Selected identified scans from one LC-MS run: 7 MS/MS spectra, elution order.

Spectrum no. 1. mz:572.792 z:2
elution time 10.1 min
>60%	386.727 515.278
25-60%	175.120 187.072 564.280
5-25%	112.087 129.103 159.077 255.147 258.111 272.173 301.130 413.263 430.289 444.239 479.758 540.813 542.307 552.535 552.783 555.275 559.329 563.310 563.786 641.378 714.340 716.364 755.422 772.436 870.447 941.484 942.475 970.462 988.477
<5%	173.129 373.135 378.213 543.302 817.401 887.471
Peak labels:
175.120: y1+ +R
430.289: y3+ +VR
559.329: y4+ +E
772.436: y6+ +NV
386.727: y6++
887.471: y7+ +D
444.239: y7++
479.758: y8++ +A
515.278: y9++ +A
187.072: b2+ +DA
258.111: b3+ +A
373.135: b4+ +D
970.462: b9+
413.263: y3-NH3+
542.307: y4-NH3+
641.378: y5-NH3+
755.422: y6-NH3+
378.213: y6-NH3++
870.447: y7-NH3+
941.484: y8-NH3+
159.077: a2+
563.786: precursor-H2O++
564.280: precursor-NH3++
112.087: Imm-R-NH3
Peptide: DAADNVEVRR
Confidence: 99%
Other candidates: none found
Bond coverage: 7 of 9
Order not fixed by the main ion series: N5-V6, V8-R9

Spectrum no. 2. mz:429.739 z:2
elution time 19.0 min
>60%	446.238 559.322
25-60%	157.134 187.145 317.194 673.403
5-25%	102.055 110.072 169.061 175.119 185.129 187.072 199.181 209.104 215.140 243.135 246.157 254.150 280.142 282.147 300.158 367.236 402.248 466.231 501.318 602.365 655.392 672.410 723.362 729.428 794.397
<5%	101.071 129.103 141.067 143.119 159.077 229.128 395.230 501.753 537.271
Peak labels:
175.119: y1+ +R
246.157: y2+ +A
317.194: y3+ +A
446.238: y4+ +E
559.322: y5+ +L
672.410: y6+ +L
729.428: y7+ +G
187.072: b2+ +EG
300.158: b3+ +L
229.128: y2-NH3+
169.061: b2-H2O+
282.147: b3-H2O+
395.230: b4-H2O+
102.055: a1+
159.077: a2+
215.140: internal-LE-CO
243.135: internal-LE
Peptide: EGLLEAAR
Confidence: 99%
Other candidates: none found
Bond coverage: 7 of 7
Order not fixed by the main ion series: none

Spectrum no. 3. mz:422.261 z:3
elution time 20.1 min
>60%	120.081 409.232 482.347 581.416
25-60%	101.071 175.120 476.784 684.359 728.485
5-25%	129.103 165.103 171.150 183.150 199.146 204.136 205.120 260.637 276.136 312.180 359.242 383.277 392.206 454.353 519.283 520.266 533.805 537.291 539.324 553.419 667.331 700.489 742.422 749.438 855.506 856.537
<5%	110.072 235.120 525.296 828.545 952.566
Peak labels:
175.120: y1+ +R
312.180: y2+ +H
409.232: y3+ +P
205.120: y3++
537.291: y4+ +Q
684.359: y5+ +F
383.277: b3+ +RLI
482.347: b4+ +V
581.416: b5+ +V
728.485: b6+ +F
856.537: b7+ +Q
392.206: y3-NH3+
519.283: y4-H2O+
520.266: y4-NH3+
260.637: y4-NH3++
667.331: y5-NH3+
454.353: a4+
553.419: a5+
700.489: a6+
828.545: a7+
171.150: internal-VV-CO
199.146: internal-VV
235.120: internal-PH
276.136: internal-FQ
101.071: Imm-Q
110.072: Imm-H
120.081: Imm-F
Peptide: RLIVVFQPHR
Confidence: 99%
Other candidates: none found
Bond coverage: 7 of 9
Order not fixed by the main ion series: R1-I3

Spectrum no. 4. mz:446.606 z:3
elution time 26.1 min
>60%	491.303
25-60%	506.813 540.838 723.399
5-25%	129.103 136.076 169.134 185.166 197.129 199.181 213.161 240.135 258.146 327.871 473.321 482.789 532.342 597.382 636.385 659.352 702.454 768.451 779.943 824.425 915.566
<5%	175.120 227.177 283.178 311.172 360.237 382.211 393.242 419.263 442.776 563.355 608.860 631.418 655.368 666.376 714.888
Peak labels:
175.120: y1+ +R
393.242: y6++
442.776: y7++ +V
491.303: y8++ +P
540.838: y9++ +V
597.382: y10++ +I
258.146: b3+ +GSI
655.368: y5-NH3+
768.451: y6-NH3+
482.789: y8-NH3++
240.135: b3-H2O+
169.134: internal-VP-CO
185.166: internal-IV-CO
197.129: internal-VP
213.161: internal-IV
Peptide: GSIVPVINLNRR
Confidence: 99%
Other candidates: none found
Bond coverage: 6 of 11
Order not fixed by the main ion series: G1-S2, I7-R11

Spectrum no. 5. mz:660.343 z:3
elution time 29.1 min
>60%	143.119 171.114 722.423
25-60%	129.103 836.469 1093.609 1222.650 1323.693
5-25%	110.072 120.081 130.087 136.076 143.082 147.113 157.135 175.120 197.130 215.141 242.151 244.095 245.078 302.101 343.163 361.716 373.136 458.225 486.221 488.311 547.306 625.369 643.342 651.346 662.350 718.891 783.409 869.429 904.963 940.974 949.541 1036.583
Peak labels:
147.113: y1+ +K
488.311: y4+ +DLL
625.369: y5+ +H
722.423: y6+ +P
361.716: y6++
836.469: y7+ +N
949.541: y8+ +I
1036.583: y9+ +S
1093.609: y10+ +G
547.306: y10++
1222.650: y11+ +E
1323.693: y12+ +T
662.350: y12++
718.891: y13++ +L
783.409: y14++ +E
869.429: y16++ +GD
904.963: y17++ +A
171.114: b2+ +VA
242.151: b3+ +A
129.103: y1-H2O+
130.087: y1-NH3+
143.119: a2+
143.082: internal-AA
197.130: internal-LT-H2O
215.141: internal-LT
244.095: internal-AGD
245.078: internal-DE
302.101: internal-GDE
373.136: internal-AGDE
110.072: Imm-H
Peptide: VAAGDELTEGSINPHDLLK
Confidence: 99%
Other candidates: none found
Bond coverage: 14 of 18
Order not fixed by the main ion series: V1-A2, G4-D5, D16-L18

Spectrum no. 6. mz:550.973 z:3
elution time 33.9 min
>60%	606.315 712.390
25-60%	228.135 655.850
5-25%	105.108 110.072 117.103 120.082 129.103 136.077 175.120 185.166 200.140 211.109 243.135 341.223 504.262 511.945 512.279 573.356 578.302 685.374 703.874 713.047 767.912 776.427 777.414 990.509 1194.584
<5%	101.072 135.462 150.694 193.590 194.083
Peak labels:
175.120: y1+ +R
573.356: y4+ +IRE
504.262: y8++
606.315: y10++ +GF
655.850: y11++ +V
712.390: y12++ +L
776.427: y13++ +Q
228.135: b2+ +VQ
341.223: b3+ +L
685.374: y5-NH3+
990.509: y8-NH3+
1194.584: y10-NH3+
703.874: y12-NH3++
767.912: y13-NH3++
211.109: b2-NH3+
200.140: a2+
243.135: internal-EI
101.072: Imm-Q
120.082: Imm-F
Peptide: VQLVGFGTFEIRER
Confidence: 99%
Other candidates: none found
Bond coverage: 7 of 13
Order not fixed by the main ion series: G5-F6, G7-E10, I11-E13

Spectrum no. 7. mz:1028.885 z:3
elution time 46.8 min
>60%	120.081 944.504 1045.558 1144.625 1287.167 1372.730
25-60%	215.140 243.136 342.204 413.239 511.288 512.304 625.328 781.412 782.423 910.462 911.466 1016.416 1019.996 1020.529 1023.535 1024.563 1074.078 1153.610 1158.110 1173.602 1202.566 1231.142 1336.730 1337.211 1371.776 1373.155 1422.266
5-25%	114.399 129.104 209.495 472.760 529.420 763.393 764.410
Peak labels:
944.504: y8+
472.760: y8++
1045.558: y9+ +T
1144.625: y10+ +V
1173.602: y21++
1287.167: y23++ +NI
243.136: b2+ +EI
342.204: b3+ +V
413.239: b4+ +A
512.304: b5+ +V
1020.529: b19++
215.140: a2+
120.081: Imm-F
Peptide: EIVAVNIEALNRFEDGAVVTPETLLSER
Confidence: 90%
Other candidates: none found
Bond coverage: 8 of 27
Order not fixed by the main ion series: E1-I2, N6-I7, E8-V18, P21-R28

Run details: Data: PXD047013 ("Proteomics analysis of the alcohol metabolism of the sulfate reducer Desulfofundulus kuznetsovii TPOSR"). Taxon: Desulfofundulus sp. TPOSR. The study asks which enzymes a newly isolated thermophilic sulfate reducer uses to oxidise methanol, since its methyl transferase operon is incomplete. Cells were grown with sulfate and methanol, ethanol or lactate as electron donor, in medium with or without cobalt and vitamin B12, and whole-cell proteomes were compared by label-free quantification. Conditions of this sample: strain: TPOSR (DSM 110707); genome: GCF_011393055.1; material: cells; treatment: lactate (20 mM) as electron donor; time: mid-exponential phase. Proteins were digested with trypsin. Acquisition details: instrument Orbitrap Exploris 480, fragmentation HCD.